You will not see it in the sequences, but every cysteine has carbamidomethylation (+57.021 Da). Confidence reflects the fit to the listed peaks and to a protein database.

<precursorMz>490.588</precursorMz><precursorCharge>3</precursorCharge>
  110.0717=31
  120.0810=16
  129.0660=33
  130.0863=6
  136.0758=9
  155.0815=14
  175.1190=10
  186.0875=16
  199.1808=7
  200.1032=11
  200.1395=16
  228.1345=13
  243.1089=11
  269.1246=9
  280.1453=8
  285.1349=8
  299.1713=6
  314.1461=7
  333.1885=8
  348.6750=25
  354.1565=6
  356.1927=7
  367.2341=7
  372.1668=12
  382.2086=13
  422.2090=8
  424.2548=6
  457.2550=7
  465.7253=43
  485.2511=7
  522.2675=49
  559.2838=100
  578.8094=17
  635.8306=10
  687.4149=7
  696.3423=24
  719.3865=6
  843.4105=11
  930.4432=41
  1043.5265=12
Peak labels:
m/z 175.1190: y(1)
m/z 333.1885: y(3)
m/z 559.2838: y(5)
m/z 280.1453: y(5) 2+
m/z 696.3423: y(6)
m/z 348.6750: y(6) 2+
m/z 843.4105: y(7)
m/z 422.2090: y(7) 2+
m/z 930.4432: y(8)
m/z 465.7253: y(8) 2+
m/z 1043.5265: y(9)
m/z 522.2675: y(9) 2+
m/z 578.8094: y(10) 2+
m/z 635.8306: y(11) 2+
m/z 129.0660: b(2)
m/z 200.1032: b(3)
m/z 314.1461: b(4)
m/z 186.0875: internal AN
m/z 200.1395: internal NI-CO
m/z 228.1345: internal NI
m/z 243.1089: internal GAN
m/z 285.1349: internal FH
m/z 299.1713: internal ANI
m/z 354.1565: internal SFH-H2O
m/z 356.1927: internal GANI
m/z 372.1668: internal SFH
m/z 485.2511: internal ISFH
m/z 110.0717: immonium H
m/z 120.0810: immonium F
Candidate: AGANIISFHPEASR (50%); or AGANLISFHPEASR (50%)

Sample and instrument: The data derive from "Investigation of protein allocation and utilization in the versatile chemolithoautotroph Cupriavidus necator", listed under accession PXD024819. Sample origin: Cupriavidus necator H16. The sample: strain: H16 (DSM 428); genome: GCA_000009285.2; material: whole cells; setting: chemostat steady state; medium: minimal medium, ammonium limitation (fructose carbon source); dilution rate: 0.25 per hour. Proteolysis was carried out with trypsin. Mass spectrometer: Q Exactive HF. Fragmentation method: HCD.